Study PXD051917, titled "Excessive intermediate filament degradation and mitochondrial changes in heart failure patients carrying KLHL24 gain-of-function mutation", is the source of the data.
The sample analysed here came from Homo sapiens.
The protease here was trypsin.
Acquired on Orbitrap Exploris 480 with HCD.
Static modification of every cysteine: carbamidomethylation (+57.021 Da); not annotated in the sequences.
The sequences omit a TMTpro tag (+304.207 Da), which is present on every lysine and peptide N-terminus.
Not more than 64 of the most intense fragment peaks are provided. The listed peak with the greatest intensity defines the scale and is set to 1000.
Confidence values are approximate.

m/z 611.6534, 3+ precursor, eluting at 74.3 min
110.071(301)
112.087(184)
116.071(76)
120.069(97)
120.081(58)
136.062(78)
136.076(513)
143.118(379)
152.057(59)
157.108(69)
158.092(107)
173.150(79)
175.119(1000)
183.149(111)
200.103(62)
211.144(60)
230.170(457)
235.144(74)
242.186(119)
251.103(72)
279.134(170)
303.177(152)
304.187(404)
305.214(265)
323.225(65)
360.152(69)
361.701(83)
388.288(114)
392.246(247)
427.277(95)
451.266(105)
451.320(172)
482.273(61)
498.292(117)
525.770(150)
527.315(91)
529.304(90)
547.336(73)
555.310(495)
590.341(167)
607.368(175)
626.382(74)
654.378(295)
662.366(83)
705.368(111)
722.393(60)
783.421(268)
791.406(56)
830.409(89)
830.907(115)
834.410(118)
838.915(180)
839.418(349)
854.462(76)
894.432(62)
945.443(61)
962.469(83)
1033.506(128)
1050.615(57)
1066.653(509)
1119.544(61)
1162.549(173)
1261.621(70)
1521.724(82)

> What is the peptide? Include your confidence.
SYVEAQEDYLRR (99%)

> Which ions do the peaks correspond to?
112.087 is immonium R-NH3 | 136.076 is immonium Y | 157.108 is y1-H2O | 158.092 is y1-NH3 | 175.119 is y1 | 200.103 is AQ internal | 304.187 is y4^2 | 305.214 is cleaved tag | 361.701 is y5^2 | 392.246 is b1 | 427.277 is y3-NH3 | 525.770 is y8^2 | 527.315 is a2 | 555.310 is b2 | 590.341 is y4-NH3 | 607.368 is y4 | 626.382 is a3 | 654.378 is b3 | 705.368 is y5-NH3 | 722.393 is y5 | 783.421 is b4 | 834.410 is y6-NH3 | 854.462 is b5 | 962.469 is y7-NH3 | 1033.506 is y8-NH3 | 1162.549 is y9-NH3 | 1261.621 is y10-NH3

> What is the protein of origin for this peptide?
Nuclear receptor corepressor 2 (NCOR2, Q9Y618), residues 1362 to 1373.